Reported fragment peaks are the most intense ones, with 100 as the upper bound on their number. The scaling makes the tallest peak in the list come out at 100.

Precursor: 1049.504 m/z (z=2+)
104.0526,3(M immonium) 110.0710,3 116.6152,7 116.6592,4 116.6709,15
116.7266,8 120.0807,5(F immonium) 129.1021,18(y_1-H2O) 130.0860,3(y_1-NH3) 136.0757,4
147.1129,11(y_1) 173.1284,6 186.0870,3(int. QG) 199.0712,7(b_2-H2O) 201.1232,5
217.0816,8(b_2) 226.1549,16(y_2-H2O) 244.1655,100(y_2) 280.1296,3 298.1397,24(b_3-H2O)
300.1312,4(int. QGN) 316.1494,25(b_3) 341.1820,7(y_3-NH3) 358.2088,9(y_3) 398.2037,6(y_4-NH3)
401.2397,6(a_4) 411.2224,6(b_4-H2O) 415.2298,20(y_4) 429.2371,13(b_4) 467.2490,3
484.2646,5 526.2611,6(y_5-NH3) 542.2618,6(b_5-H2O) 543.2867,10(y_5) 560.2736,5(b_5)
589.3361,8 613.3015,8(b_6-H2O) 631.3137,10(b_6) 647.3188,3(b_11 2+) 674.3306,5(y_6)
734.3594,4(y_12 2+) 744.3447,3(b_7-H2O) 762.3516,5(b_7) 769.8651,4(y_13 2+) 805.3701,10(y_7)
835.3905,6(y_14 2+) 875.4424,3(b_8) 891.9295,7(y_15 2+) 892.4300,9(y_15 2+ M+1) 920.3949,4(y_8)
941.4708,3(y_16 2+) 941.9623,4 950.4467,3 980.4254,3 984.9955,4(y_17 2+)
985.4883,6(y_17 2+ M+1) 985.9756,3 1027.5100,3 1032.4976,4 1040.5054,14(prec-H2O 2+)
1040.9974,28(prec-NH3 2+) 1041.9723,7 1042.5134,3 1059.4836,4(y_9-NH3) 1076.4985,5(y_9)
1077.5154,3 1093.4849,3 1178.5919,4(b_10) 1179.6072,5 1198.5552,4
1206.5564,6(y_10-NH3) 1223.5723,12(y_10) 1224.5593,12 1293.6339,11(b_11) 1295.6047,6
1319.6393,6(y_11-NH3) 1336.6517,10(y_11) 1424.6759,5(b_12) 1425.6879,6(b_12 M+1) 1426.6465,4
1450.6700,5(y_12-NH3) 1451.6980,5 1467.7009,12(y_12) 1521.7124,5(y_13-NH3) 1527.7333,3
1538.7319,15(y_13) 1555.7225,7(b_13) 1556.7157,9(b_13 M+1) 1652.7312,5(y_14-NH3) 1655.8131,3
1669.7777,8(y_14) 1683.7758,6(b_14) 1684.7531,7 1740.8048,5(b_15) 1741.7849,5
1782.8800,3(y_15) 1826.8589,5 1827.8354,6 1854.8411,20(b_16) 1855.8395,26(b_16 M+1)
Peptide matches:
- ESVLMAMIFRDMMQGNPK | confident, 99%
Monoisotopic mass: 2096.9879 Da | Intensity explained: 79% | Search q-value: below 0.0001 | From protein: L-fucose isomerase (fucI, B2UN39) | Protein's organism: Akkermansia muciniphila | Stretches of unproven order: none

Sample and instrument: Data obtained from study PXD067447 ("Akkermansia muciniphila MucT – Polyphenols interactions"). The sample was sourced from Akkermansia muciniphila ATCC BAA-835. Experimental condition: strain: MucT (ATCC BAA-835); material: cells; medium: basal medium; treatment: vehicle control; time: 12 h. Proteins were subjected to digestion with trypsin. Spectra were recorded on Orbitrap Exploris 480 using HCD fragmentation.